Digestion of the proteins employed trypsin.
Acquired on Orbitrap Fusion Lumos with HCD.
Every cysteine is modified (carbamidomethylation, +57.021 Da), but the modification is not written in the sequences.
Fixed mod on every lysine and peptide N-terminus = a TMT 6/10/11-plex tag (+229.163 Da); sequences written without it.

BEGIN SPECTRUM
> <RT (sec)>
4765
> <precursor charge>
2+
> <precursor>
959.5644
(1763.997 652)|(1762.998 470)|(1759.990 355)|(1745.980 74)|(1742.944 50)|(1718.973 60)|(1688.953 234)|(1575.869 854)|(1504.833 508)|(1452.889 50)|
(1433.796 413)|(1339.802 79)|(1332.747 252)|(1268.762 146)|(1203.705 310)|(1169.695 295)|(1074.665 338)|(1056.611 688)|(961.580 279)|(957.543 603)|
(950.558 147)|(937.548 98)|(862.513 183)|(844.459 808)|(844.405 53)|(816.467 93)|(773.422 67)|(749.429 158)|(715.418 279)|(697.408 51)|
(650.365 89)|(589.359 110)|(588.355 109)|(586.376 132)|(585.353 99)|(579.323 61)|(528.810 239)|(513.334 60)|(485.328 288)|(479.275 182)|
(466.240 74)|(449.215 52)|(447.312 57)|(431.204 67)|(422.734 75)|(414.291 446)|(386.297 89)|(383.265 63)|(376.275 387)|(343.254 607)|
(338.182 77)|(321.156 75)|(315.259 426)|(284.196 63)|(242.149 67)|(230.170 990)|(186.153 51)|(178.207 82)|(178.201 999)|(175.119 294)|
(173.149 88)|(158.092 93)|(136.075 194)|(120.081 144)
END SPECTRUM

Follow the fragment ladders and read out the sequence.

The precursor m/z of 959.5644 at charge 2+ translates to a neutral mass of 1917.114 Da.

y series | from C-terminus | start H2O + H+ (19.018):
y1 175.119: +156.101 = R
y2 338.182: +163.063 = Y
y3 466.240: +128.058 = Q
y4 579.323: +113.083 = L/I
y5 650.365: +71.042 = A
y6 749.429: +99.064 = V
y7 862.513: +113.084 = L/I
y8 961.580: +99.067 = V
y9 1074.665: +113.085 = L/I
y10 1203.705: +129.040 = E
y11 1332.747: +129.042 = E
y12 1433.796: +101.049 = T
y13 1504.833: +71.037 = A
y14 1575.869: +71.036 = A
Gap between the last y ion and the whole peptide (MH+): 342.25 = L/I with the terminal +229.16

Beginning at a proton (1.007), read the b ions from the N-terminus:
b1 343.254: +342.247 = L/I with the terminal +229.16
b2 414.291: +71.037 = A
b3 485.328: +71.037 = A
b4 586.376: +101.048 = T
b5 715.418: +129.042 = E
b6 844.459: +129.041 = E
b7 957.543: +113.084 = L/I
b8 1056.611: +99.068 = V
b9 1169.695: +113.084 = L/I
b10 1268.762: +99.067 = V
b11 1339.802: +71.040 = A
b12 1452.889: +113.087 = L/I
Step from the final b ion to the whole peptide (MH+ - H2O): 447.22 = residues not identified by this step

Matched peptide: LAATEEIVIVAIQYR. Calculated mass: 1917.114 Da. The mass differences alone cannot distinguish L from I.

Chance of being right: 0.99
Explained peaks: {"136.08": "Imm-Y", "158.09": "y1-17", "175.12": "y1", "230.17": "tag ion", "242.15": "internal-IQ", "284.20": "internal-IVA", "315.26": "a1", "321.16": "y2-17", "338.18": "y2", "343.25": "b1", "383.27": "internal-VIVA", "386.30": "a2", "414.29": "b2", "449.22": "y3-17", "466.24": "y3", "485.33": "b3", "579.32": "y4", "586.38": "b4", "650.37": "y5", "697.41": "b5-18", "715.42": "b5", "749.43": "y6", "816.47": "a6", "844.46": "b6", "862.51": "y7", "950.56": "parent-18^2+", "957.54": "b7", "961.58": "y8", "1056.61": "b8", "1074.67": "y9", "1169.70": "b9", "1203.71": "y10", "1268.76": "b10", "1332.75": "y11", "1339.80": "b11", "1433.80": "y12", "1452.89": "b12", "1504.83": "y13", "1575.87": "y14"}